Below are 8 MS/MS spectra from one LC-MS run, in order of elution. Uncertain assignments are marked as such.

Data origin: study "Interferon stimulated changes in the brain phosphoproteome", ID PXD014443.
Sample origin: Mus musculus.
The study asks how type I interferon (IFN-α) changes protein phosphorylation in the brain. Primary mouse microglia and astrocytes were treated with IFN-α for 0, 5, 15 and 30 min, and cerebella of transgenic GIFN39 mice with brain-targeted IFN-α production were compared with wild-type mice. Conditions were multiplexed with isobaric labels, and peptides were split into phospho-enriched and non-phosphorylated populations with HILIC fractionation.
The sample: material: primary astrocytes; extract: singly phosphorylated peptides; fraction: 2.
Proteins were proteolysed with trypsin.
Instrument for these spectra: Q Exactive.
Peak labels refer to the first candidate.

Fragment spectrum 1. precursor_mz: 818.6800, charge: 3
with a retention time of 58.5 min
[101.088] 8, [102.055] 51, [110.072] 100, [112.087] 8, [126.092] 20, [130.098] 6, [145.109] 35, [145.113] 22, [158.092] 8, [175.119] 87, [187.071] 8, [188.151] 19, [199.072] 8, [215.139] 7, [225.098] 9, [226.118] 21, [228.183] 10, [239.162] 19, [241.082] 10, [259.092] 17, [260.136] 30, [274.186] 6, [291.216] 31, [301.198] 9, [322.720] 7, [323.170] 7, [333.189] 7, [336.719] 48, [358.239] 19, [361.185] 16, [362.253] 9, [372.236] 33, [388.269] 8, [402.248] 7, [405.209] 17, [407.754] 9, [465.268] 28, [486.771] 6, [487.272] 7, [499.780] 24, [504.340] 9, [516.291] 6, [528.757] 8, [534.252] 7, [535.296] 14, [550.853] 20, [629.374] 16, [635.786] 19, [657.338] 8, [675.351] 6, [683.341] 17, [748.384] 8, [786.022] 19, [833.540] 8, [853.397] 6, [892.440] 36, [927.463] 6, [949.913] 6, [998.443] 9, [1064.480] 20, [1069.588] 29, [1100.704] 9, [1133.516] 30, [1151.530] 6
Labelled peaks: 175.119 y1 +R; 405.209 y3 +TE; 534.252 y4 +E; 748.384 y6 +TL; 892.440 y8 +GS; 1064.480 y10 +GD; 260.136 b1 +[iTRAQ4plex]-D; 361.185 b2 +T; 683.341 b5 +PPQ; 158.092 y1-17; 1133.516 y11-98; 635.786 y12-98^2; 333.189 a2; 323.170 int PPQ; 102.055 imm E; 110.072 imm H; 112.087 imm R-17; 145.109 cleaved tag
Putative IDs: {"[iTRAQ4plex]-DTPPQGEESHS[Phospho]GDGSTLETER as its M+1 isotope": 0.90}
Explained intensity: 45%
Observed mass: 2453.018 Da (M+1 peak)
Order not fixed by the main ion series: P3-Q5, G6-S11, G12-D13, G14-S15, T16-L17, T19-E20

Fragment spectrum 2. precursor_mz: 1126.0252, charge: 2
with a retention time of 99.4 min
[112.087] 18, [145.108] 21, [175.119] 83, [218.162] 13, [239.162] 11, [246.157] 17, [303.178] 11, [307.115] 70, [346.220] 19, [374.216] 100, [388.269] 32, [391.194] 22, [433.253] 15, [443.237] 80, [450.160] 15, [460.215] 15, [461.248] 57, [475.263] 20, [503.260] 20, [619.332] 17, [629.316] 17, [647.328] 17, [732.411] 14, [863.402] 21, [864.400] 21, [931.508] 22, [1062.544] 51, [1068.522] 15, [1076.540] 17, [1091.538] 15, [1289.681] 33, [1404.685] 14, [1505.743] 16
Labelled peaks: 175.119 y1 +R; 391.194 y3 +SE; 246.157 b1 +[iTRAQ4plex]-T; 303.178 b2 +G; 374.216 b3 +A; 461.248 b4 +S; 647.328 b5 +W; 863.402 b7 +TD; 460.215 y4-98; 732.411 y5-98; 931.508 y7-98; 1062.544 y8-98; 1289.681 y10-98; 1505.743 y12-98; 443.237 b4-18; 629.316 b5-18; 218.162 a1; 346.220 a3; 433.253 a4; 619.332 a5; 1076.540 precursor-98^2; 112.087 imm R-17; 145.108 cleaved tag; 864.400 b7+i
Putative IDs: {"[iTRAQ4plex]-TGASWTDNIMAQK[iTRAQ4plex]S[Phospho]SER as its M+1 isotope": 0.85, "[iTRAQ4plex]-TGASWTDNIMAQK[iTRAQ4plex]SS[Phospho]ER as its M+1 isotope": 0.10}
Explained intensity: 77%
Observed mass: 2250.036 Da (M+1 peak)
Order not fixed by the main ion series: T6-D7, N8-S14, S15-E16

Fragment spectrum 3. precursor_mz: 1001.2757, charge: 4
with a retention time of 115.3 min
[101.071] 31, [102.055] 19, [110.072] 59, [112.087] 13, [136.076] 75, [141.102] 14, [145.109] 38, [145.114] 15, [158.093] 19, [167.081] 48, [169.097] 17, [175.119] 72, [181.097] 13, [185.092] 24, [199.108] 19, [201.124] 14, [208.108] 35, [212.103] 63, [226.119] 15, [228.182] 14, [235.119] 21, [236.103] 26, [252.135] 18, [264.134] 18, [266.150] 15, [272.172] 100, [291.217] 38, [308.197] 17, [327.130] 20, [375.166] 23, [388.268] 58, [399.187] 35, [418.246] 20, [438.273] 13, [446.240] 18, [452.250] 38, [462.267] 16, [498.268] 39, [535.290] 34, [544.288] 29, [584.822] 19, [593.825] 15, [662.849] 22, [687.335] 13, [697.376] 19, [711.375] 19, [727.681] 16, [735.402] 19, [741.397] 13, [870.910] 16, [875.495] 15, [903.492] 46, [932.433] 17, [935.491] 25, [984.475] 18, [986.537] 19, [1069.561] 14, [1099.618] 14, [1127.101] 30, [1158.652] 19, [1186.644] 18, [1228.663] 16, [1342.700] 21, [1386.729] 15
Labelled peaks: 175.119 y1 +R; 272.172 y2 +P; 498.268 y4 +PE; 986.537 y7 +SK[iTRAQ4plex]E; 1099.618 y8 +I; 1228.663 y9 +E; 1386.729 y11 +SA; 1127.101 y19^2; 438.273 b2 +[iTRAQ4plex]-HR; 735.402 b5 +PEA; 903.492 b7 +PA; 452.250 b7^2; 544.288 b9^2 +PS; 1186.644 b10 +V; 593.825 b10^2; 158.093 y1-17; 1069.561 b9-18; 535.290 b9-18^2; 584.822 b10-18^2; 1342.700 b12-98; 875.495 a7; 1158.652 a10; 266.150 int PAP; 308.197 int PPL; 399.187 int PTAE; 101.071 imm Q; 102.055 imm E; 110.072 imm H; 112.087 imm R-17; 145.109 cleaved tag
Putative IDs: {"[iTRAQ4plex]-HRPEAPAPSVSS[Phospho]PPLPTAEVQLQSAEISK[iTRAQ4plex]EPEPR as its M+2 isotope": 0.70, "[iTRAQ4plex]-HRPEAPAPSVS[Phospho]SPPLPTAEVQLQSAEISK[iTRAQ4plex]EPEPR as its M+2 isotope": 0.10, "something else": 0.20}
Observed mass: 4001.074 Da (M+2 peak)

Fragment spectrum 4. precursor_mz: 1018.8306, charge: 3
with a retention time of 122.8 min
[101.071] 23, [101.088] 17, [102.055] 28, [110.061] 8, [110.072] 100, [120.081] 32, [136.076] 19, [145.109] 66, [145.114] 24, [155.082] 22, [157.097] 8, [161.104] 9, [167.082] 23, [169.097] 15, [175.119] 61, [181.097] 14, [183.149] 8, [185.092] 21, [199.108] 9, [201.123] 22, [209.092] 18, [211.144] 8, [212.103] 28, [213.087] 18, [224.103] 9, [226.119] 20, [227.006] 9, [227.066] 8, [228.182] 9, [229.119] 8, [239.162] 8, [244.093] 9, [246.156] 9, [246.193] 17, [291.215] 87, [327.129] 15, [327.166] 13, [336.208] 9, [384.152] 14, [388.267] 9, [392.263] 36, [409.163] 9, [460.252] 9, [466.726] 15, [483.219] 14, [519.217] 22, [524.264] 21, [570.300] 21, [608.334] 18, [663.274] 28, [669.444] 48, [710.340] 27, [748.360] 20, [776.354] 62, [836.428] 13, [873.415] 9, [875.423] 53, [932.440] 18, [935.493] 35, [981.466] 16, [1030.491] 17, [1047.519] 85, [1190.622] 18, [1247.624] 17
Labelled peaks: 291.215 y1 +K[iTRAQ4plex]; 392.263 y2 +T; 608.334 y4 +SE; 836.428 y6 +NN; 1047.519 y8 +PN; 524.264 y8^2; 1247.624 y10 +SL; 519.217 b4; 663.274 b6 +SG; 776.354 b7 +L; 875.423 b8 +V; 932.440 b9 +G; 466.726 y7-18^2; 1030.491 y8-17; 981.466 y17-17^2; 748.360 a7; 102.055 imm E; 145.109 cleaved tag
Putative IDs: {"[iTRAQ4plex]-N[Deamidated]GSDSGLVGSGSSISDLESLPNNNSETK[iTRAQ4plex]": 0.85, "something else": 0.15}
Explained intensity: 42%
Observed mass: 3053.470 Da
Order not fixed by the main ion series: N1-D4, S5-G6, S10-E18, S19-L20, P21-N22, S25-E26

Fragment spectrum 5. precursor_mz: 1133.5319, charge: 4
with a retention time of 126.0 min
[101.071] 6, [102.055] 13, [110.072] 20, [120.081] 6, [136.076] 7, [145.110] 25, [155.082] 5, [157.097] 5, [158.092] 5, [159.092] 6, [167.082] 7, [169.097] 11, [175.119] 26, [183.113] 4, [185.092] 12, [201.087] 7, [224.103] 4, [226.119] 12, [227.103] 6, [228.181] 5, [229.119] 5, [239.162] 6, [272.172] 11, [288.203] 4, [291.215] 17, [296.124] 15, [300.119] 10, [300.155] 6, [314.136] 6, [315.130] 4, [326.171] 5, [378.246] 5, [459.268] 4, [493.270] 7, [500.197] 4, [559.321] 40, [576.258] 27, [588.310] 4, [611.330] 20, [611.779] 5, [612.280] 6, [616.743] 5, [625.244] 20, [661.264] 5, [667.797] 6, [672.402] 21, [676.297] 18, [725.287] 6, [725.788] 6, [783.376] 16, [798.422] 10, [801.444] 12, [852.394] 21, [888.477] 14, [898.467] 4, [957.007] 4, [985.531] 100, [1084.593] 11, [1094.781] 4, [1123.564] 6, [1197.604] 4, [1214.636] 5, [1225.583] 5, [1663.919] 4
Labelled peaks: 175.119 y1 +R; 288.203 y2 +L; 559.321 y5 +PSS; 672.402 y6 +L; 801.444 y7 +E; 888.477 y8 +S; 985.531 y9 +P; 493.270 y9^2; 1084.593 y10 +V; 611.330 b4; 783.376 b6 +GD; 625.244 b10^2; 725.287 b12^2 +AE; 158.092 y1-17; 852.394 b7-98; 576.258 b10-98^2; 611.779 b11-98^2; 676.297 b12-98^2; 155.082 int GP; 157.097 int PS-28; 167.082 int PS-18; 169.097 int PA; 185.092 int PS; 201.087 int AE; 226.119 int AGP; 227.103 int PE; 229.119 int EV; 296.124 int PSE-18; 300.119 int PSD; 300.155 int LEG; 314.136 int PSE; 315.130 int ENA; 326.171 int PEV; 500.197 int PSDAE; 101.071 imm Q; 102.055 imm E; 110.072 imm H; 145.110 cleaved tag; 612.280 b11-98^2+i; 725.788 b12^2+i
Putative IDs: {"[iTRAQ4plex]-HSLEGDS[Phospho]PSDAEVEAGPAGQDK[iTRAQ4plex]PEVMENAEVPSELPSSLR as its M+2 isotope": 0.75, "[iTRAQ4plex]-HSLEGDS[Phospho]PSDAEVEAGPAGQDK[iTRAQ4plex]PEVMEN[Deamidated]AEVPSELPSSLR as its M+1 isotope": 0.05, "[iTRAQ4plex]-HSLEGDSPS[Phospho]DAEVEAGPAGQDK[iTRAQ4plex]PEVMENAEVPSELPSSLR as its M+2 isotope": 0.05, "something else": 0.15}
Observed mass: 4530.098 Da (M+2 peak)

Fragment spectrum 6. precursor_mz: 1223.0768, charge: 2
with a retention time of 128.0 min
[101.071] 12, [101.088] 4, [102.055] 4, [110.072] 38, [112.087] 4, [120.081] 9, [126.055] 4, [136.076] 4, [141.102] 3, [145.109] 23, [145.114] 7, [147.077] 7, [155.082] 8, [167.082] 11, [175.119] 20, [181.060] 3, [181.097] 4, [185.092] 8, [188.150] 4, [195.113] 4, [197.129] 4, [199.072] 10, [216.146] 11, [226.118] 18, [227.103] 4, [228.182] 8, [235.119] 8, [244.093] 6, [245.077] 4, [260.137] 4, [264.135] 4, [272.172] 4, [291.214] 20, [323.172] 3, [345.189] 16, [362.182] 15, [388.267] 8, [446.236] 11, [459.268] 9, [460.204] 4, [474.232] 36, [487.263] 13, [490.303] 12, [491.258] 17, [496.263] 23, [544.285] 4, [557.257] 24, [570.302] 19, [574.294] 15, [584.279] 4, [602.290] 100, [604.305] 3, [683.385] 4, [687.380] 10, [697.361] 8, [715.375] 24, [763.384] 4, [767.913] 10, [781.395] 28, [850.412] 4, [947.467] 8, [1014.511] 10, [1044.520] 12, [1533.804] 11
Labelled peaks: 175.119 y1 +R; 496.263 y4 +PHS; 781.395 y7 +PST; 216.146 b1 +[iTRAQ4plex]-A; 345.189 b2 +E; 474.232 b3 +E; 602.290 b4 +Q; 715.375 b5 +L; 763.384 y7-18; 850.412 y8-98; 947.467 y9-98; 1044.520 y10-98; 584.279 b4-18; 697.361 b5-18; 188.150 a1; 446.236 a3; 574.294 a4; 687.380 a5; 167.082 int PS-18; 185.092 int PS; 195.113 int PP; 235.119 int PH; 101.071 imm Q; 102.055 imm E; 110.072 imm H; 112.087 imm R-17; 145.109 cleaved tag
Putative IDs: {"[iTRAQ4plex]-AEEQLPPLLS[Phospho]PPS[Phospho]PSTPHSR as its M+1 isotope": 0.90, "[iTRAQ4plex]-AEEQLPPLLS[Phospho]PPSPST[Phospho]PHSR as its M+1 isotope": 0.05}
Explained intensity: 59%
Observed mass: 2444.139 Da (M+1 peak)
Order not fixed by the main ion series: P6-S13, P14-T16, P17-S19

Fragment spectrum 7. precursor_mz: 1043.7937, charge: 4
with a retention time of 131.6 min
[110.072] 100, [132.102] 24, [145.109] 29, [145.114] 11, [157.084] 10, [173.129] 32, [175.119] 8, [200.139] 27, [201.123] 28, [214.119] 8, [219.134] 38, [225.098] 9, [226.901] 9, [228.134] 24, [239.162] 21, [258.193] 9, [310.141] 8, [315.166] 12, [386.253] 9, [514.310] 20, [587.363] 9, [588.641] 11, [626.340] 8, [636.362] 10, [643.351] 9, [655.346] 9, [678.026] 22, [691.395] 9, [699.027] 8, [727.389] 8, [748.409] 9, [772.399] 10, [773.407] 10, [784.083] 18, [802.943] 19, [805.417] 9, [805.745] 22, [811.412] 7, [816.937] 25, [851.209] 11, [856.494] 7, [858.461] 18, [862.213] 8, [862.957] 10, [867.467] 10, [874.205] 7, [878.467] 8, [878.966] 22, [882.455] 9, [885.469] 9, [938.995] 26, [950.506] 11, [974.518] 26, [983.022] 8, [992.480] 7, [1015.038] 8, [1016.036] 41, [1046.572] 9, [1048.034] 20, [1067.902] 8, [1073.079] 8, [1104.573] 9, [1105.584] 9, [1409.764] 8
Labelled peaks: 132.102 y1 +I; 219.134 y2 +S; 258.193 b1 +[iTRAQ4plex]-L; 386.253 b2 +Q; 514.310 b3 +Q; 643.351 b4 +E; 772.399 b5 +E; 885.469 b6 +L; 636.362 b8^2 +NK[iTRAQ4plex]; 748.409 b10^2 +HS; 816.937 b11^2 +H; 882.455 b12^2 +M; 588.641 b12^3; 938.995 b13^2 +I; 626.340 b13^3; 974.518 b14^2 +A; 1048.034 b15^2 +M[Oxidation]; 699.027 b15^3; 1104.573 b16^2 +I; 811.412 b18^3 +HS; 201.123 y2-18; 867.467 b6-18; 200.139 int LN-28; 214.119 int VN; 225.098 int HS; 228.134 int LN; 315.166 int TVN; 110.072 imm H; 145.109 cleaved tag; 773.407 b5+i
Putative IDs: {"[iTRAQ4plex]-LQQEELNK[iTRAQ4plex]HSHMIAM[Oxidation]IHSLSGGK[iTRAQ4plex]IS[Phospho]PETVNLSI as its M+2 isotope": 0.65, "[iTRAQ4plex]-LQQEELNK[iTRAQ4plex]HSHMIAM[Oxidation]IHSLSGGK[iTRAQ4plex]ISPET[Phospho]VNLSI as its M+2 isotope": 0.10, "[iTRAQ4plex]-LQQEELNK[iTRAQ4plex]HSHMIAM[Oxidation]IHSLS[Phospho]GGK[iTRAQ4plex]ISPETVNLSI as its M+2 isotope": 0.10, "[iTRAQ4plex]-LQQEELNK[iTRAQ4plex]HSHMIAM[Oxidation]IHS[Phospho]LSGGK[iTRAQ4plex]ISPETVNLSI as its M+2 isotope": 0.10}
Observed mass: 4171.146 Da (M+2 peak)

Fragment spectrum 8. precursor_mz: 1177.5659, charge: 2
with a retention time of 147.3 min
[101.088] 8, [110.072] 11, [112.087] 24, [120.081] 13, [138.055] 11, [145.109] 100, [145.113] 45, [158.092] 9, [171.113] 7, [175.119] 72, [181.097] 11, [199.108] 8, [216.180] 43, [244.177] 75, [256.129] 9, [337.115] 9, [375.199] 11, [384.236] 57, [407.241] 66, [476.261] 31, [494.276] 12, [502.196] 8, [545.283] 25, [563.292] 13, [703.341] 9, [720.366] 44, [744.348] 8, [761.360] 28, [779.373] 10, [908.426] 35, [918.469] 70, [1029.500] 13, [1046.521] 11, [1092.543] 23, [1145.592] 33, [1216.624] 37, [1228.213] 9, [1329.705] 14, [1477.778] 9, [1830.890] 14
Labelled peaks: 175.119 y1 +R; 375.199 y3 +AE; 720.366 y6 +PTF; 918.469 y8 +PT; 1046.521 y9 +Q; 1145.592 y10 +V; 1216.624 y11 +A; 1329.705 y12 +L; 244.177 b1 +[iTRAQ4plex]-V; 407.241 b2 +Y; 494.276 b3 +S; 158.092 y1-17; 703.341 y6-17; 1029.500 y9-17; 476.261 b3-18; 563.292 b4-98; 779.373 b6-98; 216.180 a1; 171.113 int AV; 181.097 int PT-18; 199.108 int PT; 112.087 imm R-17; 120.081 imm F; 145.109 cleaved tag
Putative IDs: {"[iTRAQ4plex]-VYSS[Phospho]SEFLAVQPTPTFAER as its M+1 isotope": 0.65, "[iTRAQ4plex]-VYSSS[Phospho]EFLAVQPTPTFAER as its M+1 isotope": 0.25, "[iTRAQ4plex]-VYS[Phospho]SSEFLAVQPTPTFAER as its M+1 isotope": 0.05}
Observed mass: 2353.117 Da (M+1 peak)